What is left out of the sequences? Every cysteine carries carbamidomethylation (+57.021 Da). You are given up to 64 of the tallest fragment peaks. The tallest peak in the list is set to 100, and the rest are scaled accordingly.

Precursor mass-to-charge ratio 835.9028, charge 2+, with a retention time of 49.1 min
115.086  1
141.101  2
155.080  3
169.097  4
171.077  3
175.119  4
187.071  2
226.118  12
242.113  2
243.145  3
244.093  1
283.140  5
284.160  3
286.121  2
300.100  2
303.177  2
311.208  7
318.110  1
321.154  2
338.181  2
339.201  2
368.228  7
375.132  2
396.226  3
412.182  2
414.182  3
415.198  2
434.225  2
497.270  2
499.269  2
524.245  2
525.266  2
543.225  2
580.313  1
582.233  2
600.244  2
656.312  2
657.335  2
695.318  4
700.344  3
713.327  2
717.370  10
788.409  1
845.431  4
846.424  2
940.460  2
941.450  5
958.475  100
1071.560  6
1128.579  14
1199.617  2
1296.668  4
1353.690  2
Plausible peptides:
* GEMGPAGIP(+15.99)GAP(+15.99)GLMGAR (70%)
Neutral mass: 1669.791 Da
Interpreted peaks:
m/z 958.475: y(10)
m/z 1128.579: y(12)
m/z 226.118: int(GPA)
m/z 717.370: y(7)
m/z 1071.560: y(11)
m/z 941.450: y(10)-NH3
m/z 283.140: int(GPAG)
m/z 1296.668: y(14)
m/z 169.097: int(PA)
m/z 845.431: y(9)
m/z 175.119: y(1)
m/z 695.318: b(8)-H2O
m/z 700.344: y(7)-NH3
m/z 284.160: int(GIP(+15.99))
m/z 171.077: int(P(+15.99)G)
m/z 155.080: int(GP)
m/z 525.266: int(P(+15.99)GAP(+15.99)GL)
m/z 600.244: b(7)
m/z 1199.617: y(13)
m/z 339.201: int(PAGI)
m/z 582.233: b(7)-H2O
m/z 141.101: int(PA-CO)
m/z 412.182: int(P(+15.99)GAP(+15.99)G)
m/z 187.071: b(2)
m/z 1353.690: y(15)
m/z 286.121: int(MGP)
m/z 375.132: b(4)
m/z 543.225: b(6)
m/z 415.198: int(P(+15.99)GLM)
m/z 242.113: int(P(+15.99)GA)
m/z 713.327: b(8)
m/z 300.100: b(3)-H2O
m/z 303.177: y(3)
m/z 788.409: y(8)
m/z 318.110: b(3)

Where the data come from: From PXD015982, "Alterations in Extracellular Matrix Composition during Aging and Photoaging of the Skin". The origin of the sample is Homo sapiens. Conditions of this sample: material: skin, hip. Digestion protease: trypsin. Mass spectrometer: LTQ Orbitrap Velos.